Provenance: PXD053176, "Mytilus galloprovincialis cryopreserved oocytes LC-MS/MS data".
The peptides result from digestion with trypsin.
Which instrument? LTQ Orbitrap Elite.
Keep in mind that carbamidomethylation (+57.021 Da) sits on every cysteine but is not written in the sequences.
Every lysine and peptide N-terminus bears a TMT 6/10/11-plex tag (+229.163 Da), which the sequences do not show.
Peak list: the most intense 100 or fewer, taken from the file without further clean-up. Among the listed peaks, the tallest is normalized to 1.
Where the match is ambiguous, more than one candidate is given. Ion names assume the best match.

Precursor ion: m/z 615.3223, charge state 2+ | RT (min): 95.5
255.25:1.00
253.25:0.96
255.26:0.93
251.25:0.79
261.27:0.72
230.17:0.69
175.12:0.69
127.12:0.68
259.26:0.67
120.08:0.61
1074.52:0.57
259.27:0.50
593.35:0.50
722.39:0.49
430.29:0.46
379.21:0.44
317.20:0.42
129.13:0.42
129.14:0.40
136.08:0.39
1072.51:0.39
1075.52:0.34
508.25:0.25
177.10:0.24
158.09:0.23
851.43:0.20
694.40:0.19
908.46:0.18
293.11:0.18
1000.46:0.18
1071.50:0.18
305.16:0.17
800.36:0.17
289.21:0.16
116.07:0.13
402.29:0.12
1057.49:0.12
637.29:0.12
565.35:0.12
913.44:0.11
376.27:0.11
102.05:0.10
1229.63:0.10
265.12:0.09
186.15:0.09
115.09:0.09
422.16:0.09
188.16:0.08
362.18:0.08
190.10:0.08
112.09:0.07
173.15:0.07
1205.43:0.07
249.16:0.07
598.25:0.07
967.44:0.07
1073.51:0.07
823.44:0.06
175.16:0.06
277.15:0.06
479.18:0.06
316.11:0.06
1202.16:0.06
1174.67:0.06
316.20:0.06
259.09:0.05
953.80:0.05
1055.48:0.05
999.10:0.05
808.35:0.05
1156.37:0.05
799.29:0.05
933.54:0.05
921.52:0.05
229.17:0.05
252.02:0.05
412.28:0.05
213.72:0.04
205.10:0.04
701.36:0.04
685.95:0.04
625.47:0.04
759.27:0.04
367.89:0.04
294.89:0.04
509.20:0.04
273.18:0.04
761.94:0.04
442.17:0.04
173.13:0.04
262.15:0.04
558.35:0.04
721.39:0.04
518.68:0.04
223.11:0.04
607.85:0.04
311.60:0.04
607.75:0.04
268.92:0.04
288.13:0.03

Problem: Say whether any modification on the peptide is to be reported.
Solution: The answer is no.

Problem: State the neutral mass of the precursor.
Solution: Take the m/z, subtract 1.00728, multiply what remains by 2, and you get 1228.630 Da.

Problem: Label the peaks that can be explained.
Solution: 175.12 is y_1, 379.21 is y_3, 508.25 is y_4, 637.29 is y_5, 800.36 is y_6, 913.44 is y_7, 317.20 is b_1, 430.29 is b_2, 593.35 is b_3, 722.39 is b_4, 851.43 is b_5, 908.46 is b_6, 158.09 is y_1-NH3, 305.16 is y_2-NH3, 362.18 is y_3-NH3, 412.28 is b_2-H2O, 289.21 is a_1, 402.29 is a_2, 565.35 is a_3, 694.40 is a_4, 823.44 is a_5, 1229.63 is precursor, 316.11 is EEG internal, 422.16 is YEE internal, 479.18 is YEEG internal, 102.05 is imm E, 112.09 is imm R-NH3, 120.08 is imm F, 136.08 is imm Y, 230.17 is whole tag, 127.12 is reporter, 129.13 is reporter, 129.14 is reporter

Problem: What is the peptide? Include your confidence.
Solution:
- SIYEEGFR - 99%

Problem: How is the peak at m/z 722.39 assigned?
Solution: The signal at m/z 722.39 corresponds to b_4, namely the first 4 residues (SIYE), charge 1+.

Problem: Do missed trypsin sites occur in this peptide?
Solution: None were missed.

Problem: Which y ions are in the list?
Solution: y1, y3, y4, y5, y6 and y7.

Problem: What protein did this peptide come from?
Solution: Methyltransferase domain-containing protein (MGAL_10B078089, A0A8B6GZX7), residues 270 to 277; it is shared, with other genes numbering 1.